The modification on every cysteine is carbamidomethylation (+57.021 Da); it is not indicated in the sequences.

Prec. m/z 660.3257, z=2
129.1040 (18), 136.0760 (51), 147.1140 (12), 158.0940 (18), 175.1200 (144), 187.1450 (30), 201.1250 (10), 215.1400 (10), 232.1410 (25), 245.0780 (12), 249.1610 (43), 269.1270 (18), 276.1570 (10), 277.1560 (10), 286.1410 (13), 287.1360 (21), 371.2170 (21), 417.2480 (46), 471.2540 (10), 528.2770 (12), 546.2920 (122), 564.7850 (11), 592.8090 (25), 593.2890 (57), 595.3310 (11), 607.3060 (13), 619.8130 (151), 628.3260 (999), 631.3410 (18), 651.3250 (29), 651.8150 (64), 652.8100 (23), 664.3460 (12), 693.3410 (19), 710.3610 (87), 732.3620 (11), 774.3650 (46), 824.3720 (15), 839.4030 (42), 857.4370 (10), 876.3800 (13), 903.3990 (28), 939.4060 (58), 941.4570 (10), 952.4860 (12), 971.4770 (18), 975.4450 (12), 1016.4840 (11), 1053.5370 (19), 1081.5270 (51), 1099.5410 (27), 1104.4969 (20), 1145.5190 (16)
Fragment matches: 175.12 = y1+ +R, 417.25 = y3+ +IE, 546.29 = y4+ +E, 774.37 = b6+, 903.40 = b7+ +E, 1016.48 = b8+ +I, 1145.52 = b9+ +E, 158.09 = y1-NH3+, 287.14 = y2-NH3+, 528.28 = y4-H2O+, 857.44 = y7-CH4SO+, 1099.54 = y9-CH4SO+, 595.33 = b5-CH4SO+, 710.36 = b6-CH4SO+, 839.40 = b7-CH4SO+, 952.49 = b8-CH4SO+, 1081.53 = b9-CH4SO+, 371.22 = a3+, 628.33 = parent-CH4SO++, 651.33 = parent-H2O++, 651.82 = parent-NH3++
Best hit: RQNM[+15.9949]LDEIER
Match confidence: 90%
Modified residues: oxidation on M4 | Calculated mass: 1318.6299 Da | Cleavages seen: 4 of 9

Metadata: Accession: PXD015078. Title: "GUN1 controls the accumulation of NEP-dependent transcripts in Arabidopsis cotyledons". The sample material stems from Arabidopsis thaliana. Soluble proteins from ground 6 DAS seedlings in HEPES buffer, short SDS-PAGE, in-gel trypsin digestion; nanoLC on a 40 cm C18 column, 60 min gradient, Q Exactive HF DDA (top 30). Experimental condition: strain: Col-0; genotype: wild type; material: seedlings (cotyledons); treatment: lincomycin; time: 6 days after sowing; extract: soluble protein fraction. For digestion, trypsin was used.